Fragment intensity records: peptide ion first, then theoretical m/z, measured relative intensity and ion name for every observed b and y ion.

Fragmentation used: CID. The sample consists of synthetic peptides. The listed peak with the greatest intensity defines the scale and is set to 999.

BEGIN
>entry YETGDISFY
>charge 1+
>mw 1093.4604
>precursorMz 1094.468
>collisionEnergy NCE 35
mz;Intensity;assignment
913.394;999;b8
679.293;759;b6
802.362;500;y7
766.325;440;b7
566.209;200;b5
529.266;60;y4
931.404;60;y8
394.161;50;b3
701.314;40;y6
416.182;30;y3
329.150;20;y2
644.293;20;y5
451.182;10;b4
END

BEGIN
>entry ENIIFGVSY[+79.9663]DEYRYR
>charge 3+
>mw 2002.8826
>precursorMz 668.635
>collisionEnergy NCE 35
mz;Intensity;assignment
767.822;999;y11(2+)
694.288;779;y10(2+)
824.364;330;y12(2+)
616.243;280;y8(2+)
880.906;110;y13(2+)
617.329;50;b5
657.347;50;y4
357.177;30;b3
572.727;30;y7(2+)
470.261;20;b4
244.093;10;b2
451.212;10;y6(2+)
END

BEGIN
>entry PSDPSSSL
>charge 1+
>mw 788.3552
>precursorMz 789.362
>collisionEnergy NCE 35
mz;Intensity;assignment
490.251;999;y5
658.268;749;b7
571.236;270;b6
605.278;230;y6
300.119;110;b3
484.204;110;b5
397.172;50;b4
692.310;30;y7
306.166;20;y3
393.198;20;y4
END

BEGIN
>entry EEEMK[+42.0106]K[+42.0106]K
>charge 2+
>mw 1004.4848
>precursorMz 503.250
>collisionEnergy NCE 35
mz;Intensity;assignment
317.218;999;y2
487.324;969;y3
618.364;529;y4
747.407;360;y5
374.207;310;y5(2+)
519.176;230;b4
309.686;180;y4(2+)
859.387;180;b6
388.135;150;b3
430.197;140;b6(2+)
259.092;100;b2
438.728;100;y6(2+)
689.281;90;b5
876.450;80;y6
147.113;50;y1
345.144;50;b5(2+)
END

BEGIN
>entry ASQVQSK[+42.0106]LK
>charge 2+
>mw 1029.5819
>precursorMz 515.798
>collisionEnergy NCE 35
mz;Intensity;assignment
645.393;999;y5
744.461;739;y6
436.764;659;y7(2+)
386.203;480;b4
884.484;340;b8
287.135;240;b3
480.280;220;y8(2+)
430.302;170;y3
260.197;140;y2
872.520;120;y7
771.400;80;b7
601.294;70;b6
442.745;50;b8(2+)
259.171;40;y4(2+)
147.113;20;y1
159.076;20;b2
323.200;20;y5(2+)
372.734;20;y6(2+)
END

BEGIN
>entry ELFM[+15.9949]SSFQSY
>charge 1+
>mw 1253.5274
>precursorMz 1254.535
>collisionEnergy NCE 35
mz;Intensity;assignment
1073.461;999;b9
986.429;874;b8
1012.408;487;y8
858.370;412;b7
865.340;300;y7
537.238;187;b4
711.302;175;b6
718.304;137;y6
624.270;112;b5
544.240;75;y4
397.172;37;y3
631.272;37;y5
END

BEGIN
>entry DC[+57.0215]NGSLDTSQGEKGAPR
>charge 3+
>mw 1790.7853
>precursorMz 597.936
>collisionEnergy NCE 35
mz;Intensity;assignment
758.871;999;y15(2+)
701.850;539;y14(2+)
573.281;430;y11(2+)
629.823;420;y12(2+)
673.339;240;y13(2+)
515.767;200;y10(2+)
276.065;180;b2
760.818;120;b15(2+)
465.244;60;y9(2+)
534.161;50;b5
447.129;40;b4
357.698;30;y7(2+)
390.108;30;b3
647.245;30;b6
400.230;20;y4
421.728;20;y8(2+)
528.325;20;y5
762.272;20;b7
272.172;10;y2
END

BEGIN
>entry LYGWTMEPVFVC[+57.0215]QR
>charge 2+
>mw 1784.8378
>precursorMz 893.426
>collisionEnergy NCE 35
mz;Intensity;assignment
905.466;999;y7
1266.597;410;y10
1034.509;380;y8
1165.549;280;y9
709.345;220;y5
463.208;180;y3
881.386;140;b7
562.277;130;y4
1323.644;120;b11
1077.507;100;b9
752.344;70;b6
1224.576;70;b10
755.352;60;y12(2+)
520.255;50;b4
726.842;50;y11(2+)
836.884;50;y13(2+)
621.303;40;b5
1509.698;40;y12
334.176;20;b3
808.413;20;y6
633.802;10;y10(2+)
1452.676;10;y11
1483.675;10;b12
1611.733;10;b13
END

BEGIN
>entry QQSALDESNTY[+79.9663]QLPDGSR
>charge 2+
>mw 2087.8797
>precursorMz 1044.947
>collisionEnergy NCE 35
mz;Intensity;assignment
531.252;999;y5
1317.500;350;b11
644.336;340;y6
772.395;250;y7
1561.617;250;y13
1015.424;190;y8
1558.642;180;b13
1116.472;140;y9
319.172;130;y3
1230.515;120;y10
1446.590;110;y12
980.918;80;y17(2+)
837.854;70;y14(2+)
916.889;50;y16(2+)
1445.558;50;b12
1674.701;50;y14
1770.722;50;b15
1832.770;50;y16
434.199;30;y4
643.305;30;b6
973.422;30;b9
1745.738;30;y15
344.156;20;b3
528.278;20;b5
859.379;20;b8
873.373;20;y15(2+)
1074.470;20;b10
1914.775;20;b17
END

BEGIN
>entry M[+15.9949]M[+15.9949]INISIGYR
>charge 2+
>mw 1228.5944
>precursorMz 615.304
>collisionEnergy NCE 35
mz;Intensity;assignment
595.320;999;y5
822.447;989;y7
935.531;699;y8
395.204;529;y3
635.289;350;b5
708.404;310;y6
295.078;260;b2
508.288;220;y4
408.162;180;b3
522.205;180;b4
835.405;120;b7
722.321;70;b6
338.182;60;y2
1055.490;40;b9
1082.566;40;y9
541.787;30;y9(2+)
892.427;30;b8
END

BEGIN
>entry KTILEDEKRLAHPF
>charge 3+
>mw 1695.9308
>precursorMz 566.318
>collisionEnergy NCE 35
mz;Intensity;assignment
717.907;999;b12(2+)
784.925;909;y13(2+)
734.401;360;y12(2+)
263.139;290;y2
434.761;230;y7(2+)
677.859;170;y11(2+)
766.433;120;b13(2+)
700.388;110;b6
499.283;100;y8(2+)
557.317;100;b9(2+)
621.317;60;y10(2+)
829.430;60;b7
556.796;50;y9(2+)
649.377;30;b11(2+)
400.198;20;y3
456.318;10;b4
479.266;10;b8(2+)
585.361;10;b5
END

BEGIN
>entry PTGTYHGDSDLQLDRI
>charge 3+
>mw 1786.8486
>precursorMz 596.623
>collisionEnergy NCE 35
mz;Intensity;assignment
795.381;999;y14(2+)
516.314;938;y4
845.905;693;y15(2+)
644.373;347;y5
757.457;326;y6
636.778;184;b12(2+)
403.230;163;y3
572.749;143;b11(2+)
829.348;122;b8
288.203;102;y2
329.153;102;b6(2+)
415.177;102;b8(2+)
693.320;102;b13(2+)
959.516;102;y8
1031.406;102;b10
634.815;82;y11(2+)
750.834;82;b14(2+)
1131.564;82;y10
199.108;61;b2
357.177;61;b4
458.693;61;b9(2+)
520.240;61;b5
566.286;61;y10(2+)
657.299;61;b6
714.321;61;b7
716.347;61;y12(2+)
766.871;61;y13(2+)
872.484;61;y7
1144.491;61;b11
480.261;41;y8(2+)
1074.543;41;y9
379.232;20;y6(2+)
537.775;20;y9(2+)
916.380;20;b9
END

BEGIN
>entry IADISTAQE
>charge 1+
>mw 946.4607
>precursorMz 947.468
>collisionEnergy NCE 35
mz;Intensity;assignment
800.415;999;b8
672.356;549;b7
535.236;190;y5
601.319;100;b6
763.347;100;y7
648.320;70;y6
413.239;60;b4
500.271;60;b5
448.204;50;y4
300.155;30;b3
834.384;20;y8
347.156;10;y3
END